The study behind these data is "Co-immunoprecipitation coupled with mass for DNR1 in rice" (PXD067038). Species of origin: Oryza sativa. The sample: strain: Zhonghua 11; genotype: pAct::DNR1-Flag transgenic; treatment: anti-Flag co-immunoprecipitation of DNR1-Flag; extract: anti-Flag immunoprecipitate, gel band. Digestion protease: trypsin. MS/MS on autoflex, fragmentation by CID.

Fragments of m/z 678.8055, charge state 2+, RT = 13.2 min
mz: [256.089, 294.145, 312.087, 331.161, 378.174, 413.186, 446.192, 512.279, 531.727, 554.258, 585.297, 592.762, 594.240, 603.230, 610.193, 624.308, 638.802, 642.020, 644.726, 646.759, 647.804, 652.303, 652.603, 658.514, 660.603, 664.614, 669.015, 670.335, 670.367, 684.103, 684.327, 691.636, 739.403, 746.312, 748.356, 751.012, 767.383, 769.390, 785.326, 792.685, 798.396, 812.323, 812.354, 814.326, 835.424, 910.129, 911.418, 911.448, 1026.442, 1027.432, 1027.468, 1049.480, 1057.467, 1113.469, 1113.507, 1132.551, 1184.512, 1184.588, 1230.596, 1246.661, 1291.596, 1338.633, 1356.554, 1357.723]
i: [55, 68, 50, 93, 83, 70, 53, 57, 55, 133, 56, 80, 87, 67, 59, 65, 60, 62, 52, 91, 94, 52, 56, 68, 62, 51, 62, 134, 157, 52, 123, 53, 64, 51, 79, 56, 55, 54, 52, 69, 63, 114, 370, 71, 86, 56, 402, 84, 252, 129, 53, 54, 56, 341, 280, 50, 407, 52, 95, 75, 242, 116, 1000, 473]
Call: TAASDVEEM(ox)IM(ox)K (firm)
Share of listed intensity explained: 31%
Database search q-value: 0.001
Peak labels: y2 = 294.15, y4 = 554.26, y6 = 812.35, y7 = 911.42, y8 = 1026.44, y9 = 1113.47, y10 = 1184.51, y10²⁺ = 592.76, b4 = 331.16, b5 = 446.19, y6-CH4SO = 748.36, y9-CH4SO = 1049.48, b8-H2O = 785.33